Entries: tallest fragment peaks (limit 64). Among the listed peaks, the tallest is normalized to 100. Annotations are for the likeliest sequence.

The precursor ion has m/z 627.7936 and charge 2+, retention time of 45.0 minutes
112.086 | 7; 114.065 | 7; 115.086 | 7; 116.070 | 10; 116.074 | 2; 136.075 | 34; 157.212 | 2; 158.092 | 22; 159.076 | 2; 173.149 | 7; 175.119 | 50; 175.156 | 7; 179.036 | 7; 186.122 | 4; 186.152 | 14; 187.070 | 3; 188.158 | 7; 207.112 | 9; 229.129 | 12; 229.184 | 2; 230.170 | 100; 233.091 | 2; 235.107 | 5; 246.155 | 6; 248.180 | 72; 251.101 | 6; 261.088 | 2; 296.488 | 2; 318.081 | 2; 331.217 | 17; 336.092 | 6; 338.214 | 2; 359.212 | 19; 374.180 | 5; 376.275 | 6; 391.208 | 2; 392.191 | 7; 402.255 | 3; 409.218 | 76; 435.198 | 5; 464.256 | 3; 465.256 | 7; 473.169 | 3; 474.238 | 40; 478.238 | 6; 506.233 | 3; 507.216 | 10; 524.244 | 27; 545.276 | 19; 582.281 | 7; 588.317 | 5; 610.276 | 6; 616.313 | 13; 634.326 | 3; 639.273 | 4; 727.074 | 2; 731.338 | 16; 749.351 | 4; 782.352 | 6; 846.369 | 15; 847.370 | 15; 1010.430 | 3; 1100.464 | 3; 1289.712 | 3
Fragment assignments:
| m/z | ion |
|---|---|
| 175.119 | y1 +R |
| 246.155 | y2 +A |
| 409.218 | y3 +Y |
| 524.244 | y4 +N[+0.9840] |
| 639.273 | y5 +N[+0.9840] |
| 359.212 | b1 +[+229.1629]-E |
| 474.238 | b2 +D |
| 545.276 | b3 +A |
| 616.313 | b4 +A |
| 731.338 | b5 +N[+0.9840] |
| 846.369 | b6 +N[+0.9840] |
| 158.092 | y1-NH3 |
| 229.129 | y2-NH3 |
| 391.208 | y3-H2O |
| 392.191 | y3-NH3 |
| 506.233 | y4-H2O |
| 507.216 | y4-NH3 |
| 331.217 | a1 |
| 588.317 | a4 |
| 159.076 | internal DA-CO |
| 187.070 | internal DA |
| 207.112 | internal YA-CO |
| 235.107 | internal YA |
| 112.086 | immonium R-NH3 |
| 136.075 | immonium Y |
| 230.170 | cleaved tag |
| 847.370 | b6 isotope |
Call: [+229.1629]-EDAAN[+0.9840]N[+0.9840]YAR [99%]
Modifications: a TMT 6/10/11-plex tag on the N-terminus, deamidation on N5 and deamidation on N6; Elemental formula: C49[13C]4H80N13[15N]O21; Calculated monoisotopic mass: 1253.5727 Da; Bond coverage: 8 of 8; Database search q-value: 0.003

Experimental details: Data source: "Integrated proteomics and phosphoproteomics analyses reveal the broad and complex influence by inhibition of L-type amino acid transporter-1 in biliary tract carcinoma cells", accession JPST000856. Sample from Homo sapiens. Proteins were digested with trypsin. Instrument | Q Exactive.